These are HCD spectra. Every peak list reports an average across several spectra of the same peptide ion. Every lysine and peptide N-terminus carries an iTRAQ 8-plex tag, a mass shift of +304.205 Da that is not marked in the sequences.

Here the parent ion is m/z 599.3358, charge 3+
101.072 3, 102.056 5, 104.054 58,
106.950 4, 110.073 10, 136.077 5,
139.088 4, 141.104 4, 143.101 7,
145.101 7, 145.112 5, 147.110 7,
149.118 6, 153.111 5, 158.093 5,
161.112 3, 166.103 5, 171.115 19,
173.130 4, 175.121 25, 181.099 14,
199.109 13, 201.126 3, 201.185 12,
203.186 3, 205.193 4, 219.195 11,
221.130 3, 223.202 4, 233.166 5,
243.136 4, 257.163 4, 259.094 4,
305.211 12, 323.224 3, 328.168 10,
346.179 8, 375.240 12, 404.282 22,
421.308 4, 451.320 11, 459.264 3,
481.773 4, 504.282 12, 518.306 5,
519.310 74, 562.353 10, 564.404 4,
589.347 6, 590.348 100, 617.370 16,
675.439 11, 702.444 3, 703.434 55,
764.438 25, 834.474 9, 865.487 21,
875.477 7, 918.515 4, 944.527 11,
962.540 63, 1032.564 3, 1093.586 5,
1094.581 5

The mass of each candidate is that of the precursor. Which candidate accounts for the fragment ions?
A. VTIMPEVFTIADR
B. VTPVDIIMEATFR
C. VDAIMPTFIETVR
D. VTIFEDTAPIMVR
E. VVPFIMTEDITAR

VDAIMPTFIETVR (C).

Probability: 99%
Marked peaks: 102.056 = E immonium, 104.054 = M immonium, 158.093 = y1-17, 171.115 = PT-28 internal, 173.130 = TV-28 internal, 175.121 = y1, 181.099 = PT-18 internal, 199.109 = PT internal, 201.126 = TV internal, 243.136 = IE internal, 257.163 = y2-17, 305.211 = intact tag, 328.168 = PTF-18 internal, 346.179 = PTF internal, 375.240 = y3, 404.282 = b1, 459.264 = PTFI internal, 481.773 = y8^2+, 504.282 = y4, 519.310 = b2, 562.353 = a3, 590.348 = b3, 617.370 = y5, 675.439 = a4, 703.434 = b4, 764.438 = y6, 834.474 = b5, 865.487 = y7, 944.527 = y8-18, 962.540 = y8, 1032.564 = b7, 1093.586 = y9, 1094.581 = y9 13C